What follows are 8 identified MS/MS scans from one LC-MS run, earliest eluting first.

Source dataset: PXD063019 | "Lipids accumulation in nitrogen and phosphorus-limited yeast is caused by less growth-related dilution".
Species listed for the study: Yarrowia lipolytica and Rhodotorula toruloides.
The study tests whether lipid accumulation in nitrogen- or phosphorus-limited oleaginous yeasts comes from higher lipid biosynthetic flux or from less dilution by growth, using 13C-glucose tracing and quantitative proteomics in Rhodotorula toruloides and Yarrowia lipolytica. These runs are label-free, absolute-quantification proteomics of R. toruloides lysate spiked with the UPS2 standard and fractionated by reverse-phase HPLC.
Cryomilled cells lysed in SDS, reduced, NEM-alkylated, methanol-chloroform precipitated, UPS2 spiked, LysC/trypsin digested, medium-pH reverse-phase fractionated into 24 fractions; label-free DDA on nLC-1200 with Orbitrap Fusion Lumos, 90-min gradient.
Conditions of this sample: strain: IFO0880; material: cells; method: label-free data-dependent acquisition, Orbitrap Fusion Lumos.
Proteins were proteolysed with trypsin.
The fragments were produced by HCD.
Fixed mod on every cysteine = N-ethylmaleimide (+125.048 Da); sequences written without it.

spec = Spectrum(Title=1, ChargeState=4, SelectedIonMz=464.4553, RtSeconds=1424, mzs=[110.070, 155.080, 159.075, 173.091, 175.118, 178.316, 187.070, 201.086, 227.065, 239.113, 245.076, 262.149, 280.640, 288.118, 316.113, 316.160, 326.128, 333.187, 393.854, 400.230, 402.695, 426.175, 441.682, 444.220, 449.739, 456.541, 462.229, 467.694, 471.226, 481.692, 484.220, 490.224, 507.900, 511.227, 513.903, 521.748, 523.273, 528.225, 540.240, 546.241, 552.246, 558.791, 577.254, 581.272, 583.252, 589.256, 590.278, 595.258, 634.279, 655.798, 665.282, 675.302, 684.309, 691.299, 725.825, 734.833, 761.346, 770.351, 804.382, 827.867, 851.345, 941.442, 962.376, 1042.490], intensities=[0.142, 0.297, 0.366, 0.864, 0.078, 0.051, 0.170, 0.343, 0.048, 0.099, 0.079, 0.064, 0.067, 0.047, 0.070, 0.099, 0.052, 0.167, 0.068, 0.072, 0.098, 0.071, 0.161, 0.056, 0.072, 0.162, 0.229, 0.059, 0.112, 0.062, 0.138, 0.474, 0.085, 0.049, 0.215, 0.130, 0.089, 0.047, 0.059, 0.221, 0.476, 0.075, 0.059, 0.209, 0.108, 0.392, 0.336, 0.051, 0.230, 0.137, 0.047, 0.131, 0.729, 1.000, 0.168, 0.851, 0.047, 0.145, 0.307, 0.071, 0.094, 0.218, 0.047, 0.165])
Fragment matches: 175.118 -> y_1 +R | 262.149 -> y_2 +S | 333.187 -> y_3 +A | 462.229 -> y_4 +E | 577.254 -> y_5 +D | 634.279 -> y_6 +G | 691.299 -> y_7 +G | 804.382 -> y_8 +L | 402.695 -> y_8(2+) | 941.442 -> y_9 +H | 471.226 -> y_9(2+) | 1042.490 -> y_10 +T | 521.748 -> y_10(2+) | 590.278 -> y_11(2+) +H | 393.854 -> y_11(3+) | 655.798 -> y_12(2+) +M | 684.309 -> y_13(2+) +G | 456.541 -> y_13(3+) | 734.833 -> y_14(2+) +T | 490.224 -> y_14(3+) | 770.351 -> y_15(2+) +A | 513.903 -> y_15(3+) | 827.867 -> y_16(2+) +D | 552.246 -> y_16(3+) | 595.258 -> y_17(3+) +E | 201.086 -> b_2 +AE | 316.113 -> b_3 +D | 316.160 -> y_3-17 | 444.220 -> y_4-18 | 581.272 -> y_11-18(2+) | 675.302 -> y_13-18(2+) | 725.825 -> y_14-18(2+) | 761.346 -> y_15-18(2+) | 173.091 -> a_2 | 288.118 -> a_3 | 159.075 -> internal-TG | 187.070 -> internal-DA | 227.065 -> internal-ED-18 | 239.113 -> internal-HT | 245.076 -> internal-ED | 326.128 -> internal-GMH | 110.070 -> imm. H
Suggested sequence: AEDATGMHTHLGGDEASR, almost certain, 99%

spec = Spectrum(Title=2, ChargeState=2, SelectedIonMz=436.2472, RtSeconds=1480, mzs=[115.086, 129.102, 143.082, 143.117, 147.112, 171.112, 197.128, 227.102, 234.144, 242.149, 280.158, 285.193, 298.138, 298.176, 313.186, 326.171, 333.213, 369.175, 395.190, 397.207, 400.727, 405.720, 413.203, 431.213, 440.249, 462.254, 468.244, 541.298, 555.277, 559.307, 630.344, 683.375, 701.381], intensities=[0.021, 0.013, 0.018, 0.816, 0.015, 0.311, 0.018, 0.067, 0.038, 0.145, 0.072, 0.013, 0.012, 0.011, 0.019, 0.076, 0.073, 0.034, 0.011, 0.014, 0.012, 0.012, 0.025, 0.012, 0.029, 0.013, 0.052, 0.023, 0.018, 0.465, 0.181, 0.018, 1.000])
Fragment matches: 147.112 -> y_1 +K | 234.144 -> y_2 +S | 333.213 -> y_3 +V | 462.254 -> y_4 +E | 559.307 -> y_5 +P | 280.158 -> y_5(2+) | 630.344 -> y_6 +A | 701.381 -> y_7 +A | 400.727 -> y_8(2+) +V | 171.112 -> b_2 +AV | 242.149 -> b_3 +A | 313.186 -> b_4 +A | 129.102 -> y_1-18 | 541.298 -> y_5-18 | 683.375 -> y_7-18 | 143.117 -> a_2 | 285.193 -> a_4 | 115.086 -> internal-AA-28 | 143.082 -> internal-AA | 227.102 -> internal-PE | 298.138 -> internal-APE | 326.171 -> internal-PEV | 369.175 -> internal-AAPE | 397.207 -> internal-APEV | 413.203 -> internal-PEVS
Suggested sequence: AVAAPEVSK, almost certain, 99%

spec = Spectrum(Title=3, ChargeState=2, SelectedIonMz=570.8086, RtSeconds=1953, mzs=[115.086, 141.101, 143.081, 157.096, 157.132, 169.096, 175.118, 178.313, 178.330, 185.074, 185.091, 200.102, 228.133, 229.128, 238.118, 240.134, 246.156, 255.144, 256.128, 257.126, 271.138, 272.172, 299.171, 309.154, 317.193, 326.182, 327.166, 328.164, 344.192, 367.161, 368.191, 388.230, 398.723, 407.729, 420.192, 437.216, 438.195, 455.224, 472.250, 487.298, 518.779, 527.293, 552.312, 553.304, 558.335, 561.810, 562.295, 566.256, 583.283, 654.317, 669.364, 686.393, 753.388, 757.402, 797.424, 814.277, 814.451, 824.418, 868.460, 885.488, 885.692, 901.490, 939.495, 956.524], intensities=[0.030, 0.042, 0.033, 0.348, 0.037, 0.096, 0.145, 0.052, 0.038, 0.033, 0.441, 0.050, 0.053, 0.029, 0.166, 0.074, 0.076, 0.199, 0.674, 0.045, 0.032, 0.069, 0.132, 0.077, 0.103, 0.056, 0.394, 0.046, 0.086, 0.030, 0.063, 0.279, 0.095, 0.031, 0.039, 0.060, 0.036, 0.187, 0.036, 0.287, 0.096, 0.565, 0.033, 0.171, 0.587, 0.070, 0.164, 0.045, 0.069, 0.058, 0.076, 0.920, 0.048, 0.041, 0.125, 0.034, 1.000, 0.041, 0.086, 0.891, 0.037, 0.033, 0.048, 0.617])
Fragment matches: 175.118 -> y_1 +R | 246.156 -> y_2 +A | 317.193 -> y_3 +A | 200.102 -> b_2 +AQ | 257.126 -> b_3 +G | 328.164 -> b_4 +A | 824.418 -> b_10 | 398.723 -> y_9-17(2+) | 229.128 -> a_3 | 561.810 -> precursor-18(2+) | 562.295 -> precursor-17(2+)
Suggested sequence: AQGAPAAGSLAAR, highly likely, 85%

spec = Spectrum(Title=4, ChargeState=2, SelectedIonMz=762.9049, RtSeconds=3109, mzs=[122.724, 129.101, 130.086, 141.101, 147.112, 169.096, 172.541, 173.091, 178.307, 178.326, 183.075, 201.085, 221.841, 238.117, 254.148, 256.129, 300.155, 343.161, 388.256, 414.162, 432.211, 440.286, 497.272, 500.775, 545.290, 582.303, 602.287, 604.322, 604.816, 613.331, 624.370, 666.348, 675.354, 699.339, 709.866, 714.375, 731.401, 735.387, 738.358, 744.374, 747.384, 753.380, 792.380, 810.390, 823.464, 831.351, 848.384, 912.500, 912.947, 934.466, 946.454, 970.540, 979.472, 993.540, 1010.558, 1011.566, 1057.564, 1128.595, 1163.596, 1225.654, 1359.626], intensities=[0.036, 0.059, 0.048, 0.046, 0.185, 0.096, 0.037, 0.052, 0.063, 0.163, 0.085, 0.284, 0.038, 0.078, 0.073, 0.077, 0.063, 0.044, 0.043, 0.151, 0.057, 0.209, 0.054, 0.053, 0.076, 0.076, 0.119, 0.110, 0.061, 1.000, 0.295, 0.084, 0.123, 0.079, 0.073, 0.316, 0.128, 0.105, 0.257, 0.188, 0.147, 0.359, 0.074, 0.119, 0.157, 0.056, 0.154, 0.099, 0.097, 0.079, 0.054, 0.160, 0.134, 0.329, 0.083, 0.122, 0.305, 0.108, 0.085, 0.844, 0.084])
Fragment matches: 147.112 -> y_1 +K | 440.286 -> y_4 +PPV | 624.370 -> y_6 +PS | 823.464 -> y_8 +AQ | 970.540 -> y_9 +F | 1057.564 -> y_10 +S | 1128.595 -> y_11 +A | 1225.654 -> y_12 +P | 613.331 -> y_12(2+) | 201.085 -> b_2 +EA | 300.155 -> b_3 +V | 129.101 -> y_1-18 | 130.086 -> y_1-17 | 604.322 -> y_12-18(2+) | 604.816 -> y_12-17(2+) | 183.075 -> b_2-18 | 173.091 -> a_2 | 141.101 -> internal-PA-28 | 169.096 -> internal-PA | 238.117 -> internal-PAS-18 | 256.129 -> internal-PAS | 602.287 -> internal-PASFAQ
Suggested sequence: EAVPASFAQPSPPVK, almost certain, 99%

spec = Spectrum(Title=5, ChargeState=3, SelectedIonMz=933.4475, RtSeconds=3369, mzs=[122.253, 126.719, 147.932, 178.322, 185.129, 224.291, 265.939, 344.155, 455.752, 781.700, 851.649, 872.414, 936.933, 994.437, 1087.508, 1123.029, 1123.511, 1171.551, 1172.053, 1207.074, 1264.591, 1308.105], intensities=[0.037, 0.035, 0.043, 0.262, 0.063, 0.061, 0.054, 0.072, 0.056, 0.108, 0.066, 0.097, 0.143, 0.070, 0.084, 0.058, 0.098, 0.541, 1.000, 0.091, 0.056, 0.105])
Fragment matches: 872.414 -> y_14(2+) | 936.933 -> y_15(2+) +E | 1087.508 -> y_18(2+) +SVD | 1123.029 -> y_19(2+) +A | 1171.551 -> y_20(2+) +P | 1207.074 -> y_21(2+) +A | 185.129 -> b_2 +LA | 344.155 -> internal-ASNA | 1172.053 -> y_20(2+)+i
Suggested sequence: LASNAPASVDEPTYREPSTYETMIR, highly likely, 90%

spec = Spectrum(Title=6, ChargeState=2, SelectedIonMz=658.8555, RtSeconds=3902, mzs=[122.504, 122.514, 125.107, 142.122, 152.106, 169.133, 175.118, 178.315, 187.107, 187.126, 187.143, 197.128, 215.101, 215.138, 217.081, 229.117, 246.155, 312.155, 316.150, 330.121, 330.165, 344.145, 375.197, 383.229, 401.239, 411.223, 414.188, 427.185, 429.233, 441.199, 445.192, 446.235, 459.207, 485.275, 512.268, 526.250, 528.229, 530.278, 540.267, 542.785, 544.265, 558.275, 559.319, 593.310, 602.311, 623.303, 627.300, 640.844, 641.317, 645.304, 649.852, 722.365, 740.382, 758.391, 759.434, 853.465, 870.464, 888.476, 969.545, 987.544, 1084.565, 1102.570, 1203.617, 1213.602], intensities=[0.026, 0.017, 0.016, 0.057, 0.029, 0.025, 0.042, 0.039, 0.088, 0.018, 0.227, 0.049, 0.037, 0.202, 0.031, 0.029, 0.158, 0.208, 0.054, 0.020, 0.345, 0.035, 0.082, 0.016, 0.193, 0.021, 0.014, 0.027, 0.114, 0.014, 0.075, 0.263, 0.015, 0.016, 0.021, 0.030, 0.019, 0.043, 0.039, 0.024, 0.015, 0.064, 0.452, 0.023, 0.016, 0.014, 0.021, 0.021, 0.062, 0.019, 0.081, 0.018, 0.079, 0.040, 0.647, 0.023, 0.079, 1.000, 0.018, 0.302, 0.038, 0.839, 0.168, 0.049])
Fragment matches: 175.118 -> y_1 +R | 246.155 -> y_2 +A | 375.197 -> y_3 +E | 446.235 -> y_4 +A | 559.319 -> y_5 +L | 759.434 -> y_7 +TV | 888.476 -> y_8 +E | 987.544 -> y_9 +V | 1102.570 -> y_10 +D | 1203.617 -> y_11 +T | 602.311 -> y_11(2+) | 215.138 -> b_2 +LT | 330.165 -> b_3 +D | 429.233 -> b_4 +V | 558.275 -> b_5 +E | 758.391 -> b_7 +TV | 870.464 -> y_8-18 | 485.275 -> y_9-18(2+) | 1084.565 -> y_10-18 | 542.785 -> y_10-18(2+) | 593.310 -> y_11-18(2+) | 197.128 -> b_2-18 | 312.155 -> b_3-18 | 411.223 -> b_4-18 | 540.267 -> b_5-18 | 641.317 -> b_6-18 | 740.382 -> b_7-18 | 853.465 -> b_8-18 | 187.143 -> a_2 | 401.239 -> a_4 | 530.278 -> a_5 | 649.852 -> precursor-18(2+) | 187.107 -> internal-DV-28 | 215.101 -> internal-DV | 217.081 -> internal-TD | 229.117 -> internal-VE | 316.150 -> internal-TDV | 344.145 -> internal-DVE | 445.192 -> internal-TDVE
Suggested sequence: LTDVETVLAEAR, almost certain, 99%

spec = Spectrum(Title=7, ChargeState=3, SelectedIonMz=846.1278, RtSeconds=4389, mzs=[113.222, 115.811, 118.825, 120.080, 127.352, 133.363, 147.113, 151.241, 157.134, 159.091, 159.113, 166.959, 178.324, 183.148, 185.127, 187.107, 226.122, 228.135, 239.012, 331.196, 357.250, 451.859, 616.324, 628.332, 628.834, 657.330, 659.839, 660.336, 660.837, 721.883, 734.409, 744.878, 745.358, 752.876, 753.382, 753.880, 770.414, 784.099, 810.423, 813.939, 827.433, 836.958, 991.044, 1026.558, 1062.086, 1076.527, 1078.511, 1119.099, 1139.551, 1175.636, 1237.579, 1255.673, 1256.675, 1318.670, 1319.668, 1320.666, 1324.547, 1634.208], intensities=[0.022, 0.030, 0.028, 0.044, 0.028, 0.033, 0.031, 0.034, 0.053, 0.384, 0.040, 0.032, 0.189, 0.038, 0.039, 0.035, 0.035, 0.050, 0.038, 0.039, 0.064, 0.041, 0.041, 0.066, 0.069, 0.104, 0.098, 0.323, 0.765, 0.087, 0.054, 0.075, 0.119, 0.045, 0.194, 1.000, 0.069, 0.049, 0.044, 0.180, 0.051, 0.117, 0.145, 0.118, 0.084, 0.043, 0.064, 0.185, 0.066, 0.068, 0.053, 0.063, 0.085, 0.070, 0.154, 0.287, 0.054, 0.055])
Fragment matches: 657.330 -> y_5 | 770.414 -> y_6 +L | 991.044 -> y_17(2+) | 1026.558 -> y_18(2+) +A | 1062.086 -> y_19(2+) +A | 1119.099 -> y_20(2+) +N | 1175.636 -> y_21(2+) +I | 784.099 -> y_21(3+) | 187.107 -> b_2 +SV | 827.433 -> b_16(2+) | 753.382 -> y_6-17 | 159.113 -> a_2
Suggested sequence: SVINAAGLNAHHILNQILPQEQR, highly likely, 90%

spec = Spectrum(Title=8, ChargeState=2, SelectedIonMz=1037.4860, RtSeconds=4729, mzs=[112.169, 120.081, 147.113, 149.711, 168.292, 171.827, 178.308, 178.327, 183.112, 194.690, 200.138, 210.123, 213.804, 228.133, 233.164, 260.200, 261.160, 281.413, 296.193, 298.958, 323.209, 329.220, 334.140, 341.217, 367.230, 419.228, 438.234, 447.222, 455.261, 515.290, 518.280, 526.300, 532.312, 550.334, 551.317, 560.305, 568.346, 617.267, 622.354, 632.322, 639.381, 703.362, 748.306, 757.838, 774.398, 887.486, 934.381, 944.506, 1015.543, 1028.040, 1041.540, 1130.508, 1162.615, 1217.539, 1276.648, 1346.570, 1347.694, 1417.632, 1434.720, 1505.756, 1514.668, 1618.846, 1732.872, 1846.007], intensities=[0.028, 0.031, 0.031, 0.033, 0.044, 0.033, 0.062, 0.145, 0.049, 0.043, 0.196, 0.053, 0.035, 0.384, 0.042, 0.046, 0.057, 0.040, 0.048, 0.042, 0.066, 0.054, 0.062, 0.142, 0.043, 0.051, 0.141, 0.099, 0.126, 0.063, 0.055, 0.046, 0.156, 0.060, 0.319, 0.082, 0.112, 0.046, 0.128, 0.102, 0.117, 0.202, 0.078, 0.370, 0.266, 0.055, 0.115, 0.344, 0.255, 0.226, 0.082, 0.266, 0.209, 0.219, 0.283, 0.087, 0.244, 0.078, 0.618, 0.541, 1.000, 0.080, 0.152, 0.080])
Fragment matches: 748.306 -> y_6 | 934.381 -> y_7 +W | 1130.508 -> y_9 +PV | 1217.539 -> y_10 +S | 1346.570 -> y_11 +E | 1417.632 -> y_12 +A | 1514.668 -> y_13 +P | 757.838 -> y_13(2+) | 261.160 -> b_2 +LF | 447.222 -> b_4 +EG | 560.305 -> b_5 +L | 1041.540 -> b_10 | 233.164 -> a_2 | 419.228 -> a_4 | 532.312 -> a_5 | 334.140 -> internal-FEG | 120.081 -> imm. F
Suggested sequence: LFEGLPAESPVWM(ox)SHSDR, almost certain, 99%